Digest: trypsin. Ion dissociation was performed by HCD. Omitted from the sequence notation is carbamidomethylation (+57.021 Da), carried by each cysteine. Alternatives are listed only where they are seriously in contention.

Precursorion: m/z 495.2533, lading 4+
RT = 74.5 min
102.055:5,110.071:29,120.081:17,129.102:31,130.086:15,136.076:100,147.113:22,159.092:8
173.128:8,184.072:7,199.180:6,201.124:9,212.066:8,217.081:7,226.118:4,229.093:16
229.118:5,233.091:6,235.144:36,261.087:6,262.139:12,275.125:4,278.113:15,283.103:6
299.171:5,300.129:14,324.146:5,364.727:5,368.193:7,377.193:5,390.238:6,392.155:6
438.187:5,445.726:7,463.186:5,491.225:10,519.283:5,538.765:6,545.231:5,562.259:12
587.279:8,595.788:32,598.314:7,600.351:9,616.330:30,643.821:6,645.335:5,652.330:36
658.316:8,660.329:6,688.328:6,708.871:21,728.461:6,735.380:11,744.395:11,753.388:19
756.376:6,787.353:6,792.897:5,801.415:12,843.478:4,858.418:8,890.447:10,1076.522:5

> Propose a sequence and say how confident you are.
VYNNALINWHHPEKDK
Estimated probability: 99%

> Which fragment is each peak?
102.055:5 imm E,110.071:29 imm H,120.081:17 none,129.102:31 y1-H2O,130.086:15 y1-NH3,136.076:100 imm Y,147.113:22 y1,159.092:8 imm W
173.128:8 none,184.072:7 none,199.180:6 none,201.124:9 none,212.066:8 none,217.081:7 none,226.118:4 none,229.093:16 int. NN
229.118:5 none,233.091:6 none,235.144:36 a2,261.087:6 none,262.139:12 y2,275.125:4 int. HH,278.113:15 int. YN,283.103:6 none
299.171:5 int. NAL,300.129:14 int. NNA,324.146:5 int. WH,364.727:5 none,368.193:7 y6-H2O^2,377.193:5 y6^2,390.238:6 y3,392.155:6 int. YNN
438.187:5 int. NWH,445.726:7 y7^2,463.186:5 none,491.225:10 b4,519.283:5 y4,538.765:6 y8^2,545.231:5 b5-NH3,562.259:12 b5
587.279:8 y9-NH3^2,595.788:32 y9^2,598.314:7 y5-H2O,600.351:9 none,616.330:30 y5,643.821:6 y10-NH3^2,645.335:5 none,652.330:36 y10^2
658.316:8 b6-NH3,660.329:6 none,688.328:6 none,708.871:21 y11^2,728.461:6 none,735.380:11 y6-H2O,744.395:11 y12^2,753.388:19 y6
756.376:6 none,787.353:6 none,792.897:5 y13-NH3^2,801.415:12 y13^2,843.478:4 none,858.418:8 none,890.447:10 y7,1076.522:5 y8

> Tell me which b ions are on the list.
b4 and b5.

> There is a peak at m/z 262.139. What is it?
The peak at m/z 262.139 is assigned to y2, which represents the last 2 residues (DK), charge 1+.

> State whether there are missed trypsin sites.
Missed sites: 1, after K14.